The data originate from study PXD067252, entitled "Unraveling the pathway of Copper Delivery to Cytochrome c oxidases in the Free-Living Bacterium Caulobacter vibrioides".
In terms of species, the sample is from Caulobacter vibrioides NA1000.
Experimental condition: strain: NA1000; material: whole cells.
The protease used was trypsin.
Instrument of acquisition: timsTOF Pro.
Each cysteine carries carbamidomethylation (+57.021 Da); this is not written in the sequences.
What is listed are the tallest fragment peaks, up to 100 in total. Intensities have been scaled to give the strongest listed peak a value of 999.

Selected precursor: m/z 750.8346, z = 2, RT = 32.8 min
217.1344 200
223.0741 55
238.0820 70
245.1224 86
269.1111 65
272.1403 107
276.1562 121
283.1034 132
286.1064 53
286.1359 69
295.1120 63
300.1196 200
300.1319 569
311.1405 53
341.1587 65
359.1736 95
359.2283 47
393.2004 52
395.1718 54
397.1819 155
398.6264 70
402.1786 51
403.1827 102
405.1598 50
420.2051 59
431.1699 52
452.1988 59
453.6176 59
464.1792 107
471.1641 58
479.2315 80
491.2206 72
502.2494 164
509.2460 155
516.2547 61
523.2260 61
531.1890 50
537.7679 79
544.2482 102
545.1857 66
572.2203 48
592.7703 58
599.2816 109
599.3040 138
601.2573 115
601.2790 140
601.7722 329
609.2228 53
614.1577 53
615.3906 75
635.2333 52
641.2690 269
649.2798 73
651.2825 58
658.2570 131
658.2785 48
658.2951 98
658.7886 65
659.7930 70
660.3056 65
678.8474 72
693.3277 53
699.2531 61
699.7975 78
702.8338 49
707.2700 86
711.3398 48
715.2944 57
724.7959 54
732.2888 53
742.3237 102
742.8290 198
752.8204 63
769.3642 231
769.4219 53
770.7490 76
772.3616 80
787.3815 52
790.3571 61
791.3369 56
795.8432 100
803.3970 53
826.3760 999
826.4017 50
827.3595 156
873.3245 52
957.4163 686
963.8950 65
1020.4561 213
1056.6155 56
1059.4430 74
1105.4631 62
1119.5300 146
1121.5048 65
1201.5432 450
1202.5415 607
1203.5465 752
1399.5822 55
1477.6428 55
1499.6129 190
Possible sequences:
1) NANPFMGPYCTTK: confident
Chemical formula: C65H97N17O20S2; Calculated mass: 1499.6537 Da; Intensity explained: 47%; Bonds covered: 7 of 12; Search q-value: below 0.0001; Source protein: 11-cis retinol dehydrogenase (CCNA_02954, A0A0H3CB30); Residues: 149-161; Protein's organism: Caulobacter vibrioides
Annotation:
509.2460 → y4
769.3642 → y6 +PY
826.3760 → y7 +G
957.4163 → y8 +M
1201.5432 → y10 +PF
601.2790 → y10^2+
658.2951 → y11^2+ +N
300.1319 → b3 +NAN
397.1819 → b4 +P
544.2482 → b5 +F
491.2206 → y4-18
592.7703 → y10-17^2+
649.2798 → y11-18^2+
283.1034 → b3-17
658.2570 → b6-17
715.2944 → b7-17
272.1403 → a3
516.2547 → a5
742.3237 → p-17^2+
359.1736 → int NPF
1202.5415 → y10 isotope
1203.5465 → y10 2nd isotope